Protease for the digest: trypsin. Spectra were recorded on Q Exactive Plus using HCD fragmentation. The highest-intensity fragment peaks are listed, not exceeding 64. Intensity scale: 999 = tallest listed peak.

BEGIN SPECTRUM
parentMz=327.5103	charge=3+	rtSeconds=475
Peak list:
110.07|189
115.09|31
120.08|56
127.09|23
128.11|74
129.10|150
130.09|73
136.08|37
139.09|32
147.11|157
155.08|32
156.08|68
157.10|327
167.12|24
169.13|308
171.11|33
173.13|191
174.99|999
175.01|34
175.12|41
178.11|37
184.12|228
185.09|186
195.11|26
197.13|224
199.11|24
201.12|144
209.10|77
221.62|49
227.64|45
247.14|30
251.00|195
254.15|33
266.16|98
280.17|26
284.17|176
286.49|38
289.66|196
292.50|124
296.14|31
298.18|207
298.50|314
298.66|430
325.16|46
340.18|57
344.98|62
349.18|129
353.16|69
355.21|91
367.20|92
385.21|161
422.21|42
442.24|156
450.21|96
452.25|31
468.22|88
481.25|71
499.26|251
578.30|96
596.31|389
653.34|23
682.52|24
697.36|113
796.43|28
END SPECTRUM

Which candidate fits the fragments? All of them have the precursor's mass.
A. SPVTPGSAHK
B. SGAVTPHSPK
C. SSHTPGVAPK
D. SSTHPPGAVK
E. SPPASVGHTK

Result: A, SPVTPGSAHK.

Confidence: 99%
What each peak is:
110.07: Imm-H
127.09: int PG-28
129.10: y1-18
130.09: y1-17
147.11: y1
155.08: int PG
157.10: a2
169.13: int PV-28
171.11: int TP-28
173.13: int VT-28
178.11: y3^2+
185.09: b2
197.13: int PV
199.11: int TP
201.12: int VT
209.10: int AH
221.62: y4^2+
280.17: int PVT-18
284.17: y2
289.66: y6-18^2+
296.14: int SAH
298.18: int PVT
298.50: y9^3+
298.66: y6^2+
340.18: y7-18^2+
349.18: y7^2+
353.16: int GSAH
355.21: y3
367.20: b4-18
385.21: b4
442.24: y4
450.21: int PGSAH
452.25: int PVTPG
481.25: y5-18
499.26: y5
578.30: y6-18
596.31: y6
796.43: y8